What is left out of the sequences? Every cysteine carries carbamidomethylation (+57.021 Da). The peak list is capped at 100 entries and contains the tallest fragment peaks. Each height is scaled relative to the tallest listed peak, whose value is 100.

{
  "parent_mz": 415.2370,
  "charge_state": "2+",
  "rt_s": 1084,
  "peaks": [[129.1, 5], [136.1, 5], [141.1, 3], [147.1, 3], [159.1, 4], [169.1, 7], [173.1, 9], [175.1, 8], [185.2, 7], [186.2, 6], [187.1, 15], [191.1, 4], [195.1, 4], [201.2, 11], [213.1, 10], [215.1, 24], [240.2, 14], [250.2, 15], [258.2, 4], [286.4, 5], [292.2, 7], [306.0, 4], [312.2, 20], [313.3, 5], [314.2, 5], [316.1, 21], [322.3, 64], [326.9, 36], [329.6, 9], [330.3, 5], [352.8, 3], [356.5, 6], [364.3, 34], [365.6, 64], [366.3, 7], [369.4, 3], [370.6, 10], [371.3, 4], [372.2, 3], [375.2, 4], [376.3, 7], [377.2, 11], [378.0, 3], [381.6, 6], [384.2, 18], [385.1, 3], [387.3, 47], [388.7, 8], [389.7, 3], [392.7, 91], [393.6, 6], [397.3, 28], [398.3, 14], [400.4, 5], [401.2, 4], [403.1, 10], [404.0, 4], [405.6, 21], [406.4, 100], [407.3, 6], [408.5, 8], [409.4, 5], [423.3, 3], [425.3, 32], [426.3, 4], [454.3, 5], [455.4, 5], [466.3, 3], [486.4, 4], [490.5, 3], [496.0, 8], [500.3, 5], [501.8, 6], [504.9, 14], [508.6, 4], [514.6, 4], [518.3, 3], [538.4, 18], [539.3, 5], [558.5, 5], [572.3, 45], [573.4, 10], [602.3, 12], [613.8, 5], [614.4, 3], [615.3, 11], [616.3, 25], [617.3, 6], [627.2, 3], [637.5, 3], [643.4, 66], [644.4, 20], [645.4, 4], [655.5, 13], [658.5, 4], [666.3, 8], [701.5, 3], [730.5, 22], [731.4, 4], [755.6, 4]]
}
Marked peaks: 159.1 is a2, 169.1 is b2-H2O, 175.1 is y1, 187.1 is b2, 240.2 is b3-H2O, 258.2 is b3, 312.2 is y2, 322.3 is y5^2, 365.6 is y6^2, 387.3 is b4-H2O, 406.4 is precursor-H2O^2, 425.3 is y3, 426.3 is y3+i, 500.3 is b5-H2O, 518.3 is b5, 572.3 is y4, 573.4 is y4+i, 643.4 is y5, 644.4 is y5+i, 655.5 is b6, 730.5 is y6, 731.4 is y6+i
Candidate: VSAFIHR
Confidence in the match: 0.99
Precursor error: -1.4 ppm
Intensity explained: 44%
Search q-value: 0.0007
From protein: Endonuclease MutS2 (mutS2, A6QG46)
Species: Staphylococcus aureus
Observed mass: 828.459 Da

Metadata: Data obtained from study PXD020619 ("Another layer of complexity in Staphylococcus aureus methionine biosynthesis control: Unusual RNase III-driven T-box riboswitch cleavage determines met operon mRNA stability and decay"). The biological source of the sample is Staphylococcus aureus subsp. aureus str. Newman. Digestion of the proteins employed trypsin. Fragmentation mode: CID. MS2 resolution: low (0.5 m/z tolerance).